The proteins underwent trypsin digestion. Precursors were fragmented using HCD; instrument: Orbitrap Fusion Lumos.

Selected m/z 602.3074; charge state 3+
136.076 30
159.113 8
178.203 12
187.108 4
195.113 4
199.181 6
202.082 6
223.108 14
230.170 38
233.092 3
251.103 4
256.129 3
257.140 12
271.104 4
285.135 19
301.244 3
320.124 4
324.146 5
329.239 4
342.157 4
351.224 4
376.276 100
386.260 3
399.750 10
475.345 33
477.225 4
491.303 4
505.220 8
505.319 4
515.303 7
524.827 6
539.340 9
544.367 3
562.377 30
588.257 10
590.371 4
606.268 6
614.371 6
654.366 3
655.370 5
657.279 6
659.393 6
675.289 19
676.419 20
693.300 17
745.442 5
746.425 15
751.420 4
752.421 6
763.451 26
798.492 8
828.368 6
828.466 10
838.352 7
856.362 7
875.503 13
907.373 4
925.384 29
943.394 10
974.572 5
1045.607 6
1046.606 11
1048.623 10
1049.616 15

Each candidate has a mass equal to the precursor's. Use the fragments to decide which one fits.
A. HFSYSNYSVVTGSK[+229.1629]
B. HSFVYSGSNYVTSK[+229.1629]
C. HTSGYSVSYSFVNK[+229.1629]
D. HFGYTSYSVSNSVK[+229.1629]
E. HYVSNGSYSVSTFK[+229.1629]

Answer: D
Matches (b and y ions) = 2 for A, 1 for B, 1 for C, 12 for D and 1 for E.

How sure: near certain, 99%
Fragment annotation:
mz,ion
376.276,y1 +K[+229.1629]
475.345,y2 +V
562.377,y3 +S
676.419,y4 +N
763.451,y5 +S
285.135,b2 +HF
342.157,b3 +G
505.220,b4 +Y
606.268,b5 +T
693.300,b6 +S
856.362,b7 +Y
943.394,b8 +S
544.367,y3-H2O
659.393,y4-NH3
745.442,y5-H2O
746.425,y5-NH3
324.146,b3-H2O
588.257,b5-H2O
675.289,b6-H2O
838.352,b7-H2O
925.384,b8-H2O
657.279,b12-NH3++
257.140,a2
477.225,a4
828.368,a7
159.113,int. SV-CO
187.108,int. SV
202.082,int. SN
223.108,int. SY-CO
233.092,int. SY-H2O
251.103,int. SY
136.076,Y immonium
230.170,cleaved tag